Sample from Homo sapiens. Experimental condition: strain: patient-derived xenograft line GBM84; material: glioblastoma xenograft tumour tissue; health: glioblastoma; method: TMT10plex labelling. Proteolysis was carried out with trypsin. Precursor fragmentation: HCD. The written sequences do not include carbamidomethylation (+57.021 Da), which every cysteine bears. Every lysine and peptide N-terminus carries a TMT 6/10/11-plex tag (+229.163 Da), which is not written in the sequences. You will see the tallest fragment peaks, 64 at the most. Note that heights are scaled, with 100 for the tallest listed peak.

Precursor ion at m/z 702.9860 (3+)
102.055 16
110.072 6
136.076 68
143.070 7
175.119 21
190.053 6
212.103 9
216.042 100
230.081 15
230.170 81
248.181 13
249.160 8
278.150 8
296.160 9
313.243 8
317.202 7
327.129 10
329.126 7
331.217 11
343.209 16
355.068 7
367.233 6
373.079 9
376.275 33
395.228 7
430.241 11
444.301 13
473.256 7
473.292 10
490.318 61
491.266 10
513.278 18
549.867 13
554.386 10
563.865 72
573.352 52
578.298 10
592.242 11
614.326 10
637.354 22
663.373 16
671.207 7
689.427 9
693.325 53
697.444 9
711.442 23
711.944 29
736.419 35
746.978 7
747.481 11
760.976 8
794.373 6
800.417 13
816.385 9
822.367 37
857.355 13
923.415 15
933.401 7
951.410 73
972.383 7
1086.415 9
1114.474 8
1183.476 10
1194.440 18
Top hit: SSSSDEEY(+79.97)IYM(+15.99)NK, 98%
Formula: C81[13C]8H138N17[15N]2O35PS; Precursor error: +4.3 ppm; Explained intensity: 59%; Observed mass: 2105.936 Da; Residues whose order the peaks leave open: none
Peak identities: 376.275 is y1, 490.318 is y2, 637.354 is y3, 800.417 is y4, 317.202 is b1, 491.266 is b3, 578.298 is b4, 693.325 is b5, 822.367 is b6, 951.410 is b7, 1194.440 is b8, 473.292 is y2-NH3, 573.352 is y3-CH4SO, 736.419 is y4-CH4SO, 473.256 is b3-H2O, 933.401 is b7-H2O, 794.373 is a6, 923.415 is a7, 102.055 is imm(E), 136.076 is imm(Y), 216.042 is imm(Y(ph)), 230.170 is cleaved tag